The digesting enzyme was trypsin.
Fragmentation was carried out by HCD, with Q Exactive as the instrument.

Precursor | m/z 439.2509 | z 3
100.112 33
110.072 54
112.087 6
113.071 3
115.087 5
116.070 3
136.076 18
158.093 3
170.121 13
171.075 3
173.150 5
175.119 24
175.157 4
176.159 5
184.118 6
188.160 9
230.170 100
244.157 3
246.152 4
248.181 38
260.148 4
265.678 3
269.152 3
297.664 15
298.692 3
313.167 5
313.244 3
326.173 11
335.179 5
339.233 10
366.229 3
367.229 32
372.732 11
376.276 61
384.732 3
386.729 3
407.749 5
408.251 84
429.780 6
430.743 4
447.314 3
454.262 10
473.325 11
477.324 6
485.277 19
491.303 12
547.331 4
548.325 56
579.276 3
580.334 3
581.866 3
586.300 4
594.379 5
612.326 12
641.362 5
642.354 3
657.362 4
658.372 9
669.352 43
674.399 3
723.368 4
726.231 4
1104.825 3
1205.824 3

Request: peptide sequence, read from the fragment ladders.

Taking the precursor at m/z 439.2509 with its charge of 3+, we get a neutral mass of 1314.731 Da.

y ladder, starting at 19.018 for water plus a proton, read from the C-terminus:
y1 376.276: +357.258 = K(+229.16)
y2 491.303: +115.027 = D
y3 548.325: +57.022 = G
Last y -> MH+ (whole peptide): 767.41 = an open gap

The b-ion series, read from the N-terminus, with a start of 1.007 (one proton):
b1 367.229: +366.222 = H with the terminal +229.16
b2 454.262: +87.033 = S
b4 612.326: +158.064 = a gap consistent with A + S, or G + T
b5 669.352: +57.026 = G

The complement of y 548.325 lies 99.07 from b 669.352: V

Combined: [+229.1629]-HS[158.064]GVGDK[+229.1629]. These steps give only the mass of each gap.

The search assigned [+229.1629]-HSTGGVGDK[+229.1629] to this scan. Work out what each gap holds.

158.064 = TG (calculated 158.069)
The whole peptide comes to 1314.730 Da, against 1314.731 measured.

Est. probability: 99%
Matched peaks: 110.072 [immonium H]; 184.118 [b1(2+)]; 230.170 [tag ion]; 246.152 [y2(2+)]; 269.152 [b3-H2O(2+)]; 297.664 [b4-H2O(2+)]; 326.173 [b5-H2O(2+)]; 335.179 [b5(2+)]; 339.233 [a1]; 367.229 [b1]; 376.276 [y1]; 454.262 [b2]; 491.303 [y2]; 548.325 [y3]; 612.326 [b4]; 658.372 [prec(2+)]; 669.352 [b5]